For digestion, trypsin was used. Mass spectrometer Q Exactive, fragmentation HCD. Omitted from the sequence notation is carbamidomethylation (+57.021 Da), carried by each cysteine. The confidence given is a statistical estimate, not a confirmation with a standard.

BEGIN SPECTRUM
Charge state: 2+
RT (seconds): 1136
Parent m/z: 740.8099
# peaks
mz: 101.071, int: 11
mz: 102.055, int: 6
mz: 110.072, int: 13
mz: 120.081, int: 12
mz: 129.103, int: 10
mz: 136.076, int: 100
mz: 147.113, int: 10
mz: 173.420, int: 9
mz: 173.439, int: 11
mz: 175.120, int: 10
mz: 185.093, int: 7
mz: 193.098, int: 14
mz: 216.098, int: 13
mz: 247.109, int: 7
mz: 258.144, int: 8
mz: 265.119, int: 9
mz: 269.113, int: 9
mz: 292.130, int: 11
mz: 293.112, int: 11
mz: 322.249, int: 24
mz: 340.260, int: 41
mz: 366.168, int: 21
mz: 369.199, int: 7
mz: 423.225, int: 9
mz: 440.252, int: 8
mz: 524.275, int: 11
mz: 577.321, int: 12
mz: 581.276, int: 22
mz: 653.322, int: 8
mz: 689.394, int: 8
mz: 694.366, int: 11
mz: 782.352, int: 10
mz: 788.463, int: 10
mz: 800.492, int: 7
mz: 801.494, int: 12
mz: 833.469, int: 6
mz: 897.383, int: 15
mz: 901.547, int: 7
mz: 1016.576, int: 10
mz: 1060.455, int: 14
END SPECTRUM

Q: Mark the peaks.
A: 147.113 (y1+), 423.225 (y3+), 524.275 (y4+), 653.322 (y5+), 782.352 (y6+), 897.383 (y7+), 1060.455 (y8+), 292.130 (b3+), 129.103 (y1-H2O+), 258.144 (y2-H2O+), 101.071 (a2+), 102.055 (immonium E), 120.081 (immonium F), 136.076 (immonium Y)

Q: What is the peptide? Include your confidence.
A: {"AGYEYDEETFEK": "99%"}

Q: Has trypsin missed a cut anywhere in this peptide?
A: None.

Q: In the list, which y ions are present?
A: y1, y3, y4, y5, y6, y7 and y8.

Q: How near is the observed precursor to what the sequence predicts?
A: By calculation the m/z is 740.8094, which means an error of +0.7 ppm.

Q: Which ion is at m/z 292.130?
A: For m/z 292.130, the assignment is b3+: the first 3 residues (AGY), charge 1+.